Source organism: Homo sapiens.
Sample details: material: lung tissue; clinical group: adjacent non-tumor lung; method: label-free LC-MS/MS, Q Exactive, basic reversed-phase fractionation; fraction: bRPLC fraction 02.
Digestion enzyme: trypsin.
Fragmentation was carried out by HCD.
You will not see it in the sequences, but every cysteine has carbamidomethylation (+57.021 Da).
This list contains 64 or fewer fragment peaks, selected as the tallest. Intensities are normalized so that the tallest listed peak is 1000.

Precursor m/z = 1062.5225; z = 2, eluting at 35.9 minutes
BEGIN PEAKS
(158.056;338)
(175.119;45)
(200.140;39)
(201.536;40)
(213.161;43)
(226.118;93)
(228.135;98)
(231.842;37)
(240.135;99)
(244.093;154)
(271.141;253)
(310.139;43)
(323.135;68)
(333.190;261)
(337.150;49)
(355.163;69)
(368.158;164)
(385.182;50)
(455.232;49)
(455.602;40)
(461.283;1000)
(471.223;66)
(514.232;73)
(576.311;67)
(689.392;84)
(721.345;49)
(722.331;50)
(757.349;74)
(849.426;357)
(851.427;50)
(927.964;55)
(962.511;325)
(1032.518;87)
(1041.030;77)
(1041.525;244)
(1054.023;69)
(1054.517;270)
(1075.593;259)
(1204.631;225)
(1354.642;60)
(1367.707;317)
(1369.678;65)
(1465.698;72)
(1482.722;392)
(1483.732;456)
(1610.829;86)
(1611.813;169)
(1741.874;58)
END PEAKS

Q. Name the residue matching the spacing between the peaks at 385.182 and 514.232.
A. Observed 129.050, residue mass 129.043, matched to glutamate (E).

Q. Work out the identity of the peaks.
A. 461.283 [y4], 576.311 [y5 +D], 689.392 [y6 +L], 849.426 [y7 +C], 962.511 [y8 +L], 1075.593 [y9 +L], 1204.631 [y10 +E], 1367.707 [y11 +Y], 1482.722 [y12 +D], 1610.829 [y13 +K], 158.056 [b1 +(carb)-N], 271.141 [b2 +L], 385.182 [b3 +N], 514.232 [b4 +E], 757.349 [b6 +KD], 1465.698 [y12-NH3], 368.158 [b3-NH3], 1054.023 [precursor-NH3++], 200.140 [int(LN-CO)], 228.135 [int(LN)], 244.093 [int(NE)], 1483.732 [y12 13C]

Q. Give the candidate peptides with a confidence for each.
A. (carb)-NLNEKDYELLCLDGTRK
Certainty: secure, 99%
Not ruled out: none

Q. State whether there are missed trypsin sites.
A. 2 skipped, after K5 and R16.

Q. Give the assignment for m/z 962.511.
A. The signal at m/z 962.511 corresponds to y8, namely the last 8 residues (LCLDGTRK), charge 1+.

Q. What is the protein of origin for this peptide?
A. Serotransferrin (TF, P02787), residues 572 to 588.